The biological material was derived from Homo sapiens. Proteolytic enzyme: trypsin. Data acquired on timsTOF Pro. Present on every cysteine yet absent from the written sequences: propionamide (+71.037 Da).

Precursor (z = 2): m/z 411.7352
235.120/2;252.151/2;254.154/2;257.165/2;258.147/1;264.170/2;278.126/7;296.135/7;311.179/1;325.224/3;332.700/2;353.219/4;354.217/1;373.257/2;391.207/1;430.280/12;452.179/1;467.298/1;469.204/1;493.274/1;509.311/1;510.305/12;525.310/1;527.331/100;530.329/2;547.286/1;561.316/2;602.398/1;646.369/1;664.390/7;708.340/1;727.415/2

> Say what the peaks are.
int. HP at 235.120; y2-17 at 257.165; y5^2 at 264.170; b3-18 at 278.126; b3 at 296.135; y6^2 at 332.700; int. PGVV at 353.219; y3 at 373.257; int. HPGV at 391.207; y4 at 430.280; y5-17 at 510.305; y5 at 527.331; y6 at 664.390

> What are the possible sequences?
SAHPGVVR, probability 99%

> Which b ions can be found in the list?
b3.

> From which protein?
Aldehyde dehydrogenase family 16 member A1 (ALDH16A1, Q8IZ83), residues 94 to 101.

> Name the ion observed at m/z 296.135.
Assignment for m/z 296.135: b3, i.e. the first 3 residues (SAH), charge 1+.